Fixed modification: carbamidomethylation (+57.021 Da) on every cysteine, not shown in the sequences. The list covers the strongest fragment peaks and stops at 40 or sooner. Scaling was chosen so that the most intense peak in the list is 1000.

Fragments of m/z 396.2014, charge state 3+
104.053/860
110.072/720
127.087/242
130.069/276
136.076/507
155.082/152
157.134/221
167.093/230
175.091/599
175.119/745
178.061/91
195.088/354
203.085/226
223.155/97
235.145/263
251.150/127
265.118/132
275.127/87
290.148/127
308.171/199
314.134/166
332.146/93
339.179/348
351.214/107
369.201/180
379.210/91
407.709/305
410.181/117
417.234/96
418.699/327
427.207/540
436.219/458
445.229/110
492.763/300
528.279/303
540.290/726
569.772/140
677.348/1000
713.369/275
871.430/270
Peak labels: 175.119: y1+ +R; 290.148: y2+ +D; 427.207: y3+ +H; 540.290: y4+ +I; 677.348: y5+ +H; 339.179: y5++; 407.709: y6++ +H; 871.430: y7+ +G; 436.219: y7++; 492.763: y8++ +I; 528.279: y9++ +A; 203.085: b2+ +MA; 410.181: y3-NH3+; 175.091: a2+; 167.093: GH-CO internal; 195.088: GH internal; 223.155: HI-CO internal; 251.150: HI internal; 275.127: HH internal; 308.171: IGH internal; 332.146: GHH internal; 379.210: AIGH internal; 445.229: IGHH internal; 104.053: imm M; 110.072: imm H
Putative peptide: MAIGHHIHDR
Match confidence: 99%
Mods: none | Formula: C50H79N19O13S | Calculated mass: 1185.5825 Da | Precursor mass error: -0.1 ppm | Explained intensity: 74% | Bonds covered: 9 of 9 | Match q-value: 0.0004 | Protein match: Myeloid leukemia factor 1 (MLF1, P58340) | Protein positions: 154-163

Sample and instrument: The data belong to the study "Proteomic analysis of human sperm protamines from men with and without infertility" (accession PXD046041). Species: Homo sapiens. Sample conditions: material: sperm; extract: acid-extracted protamines, gel bands of protamine 1 and 2. The sample was digested using trypsin. The instrument in this experiment was Orbitrap Fusion Lumos.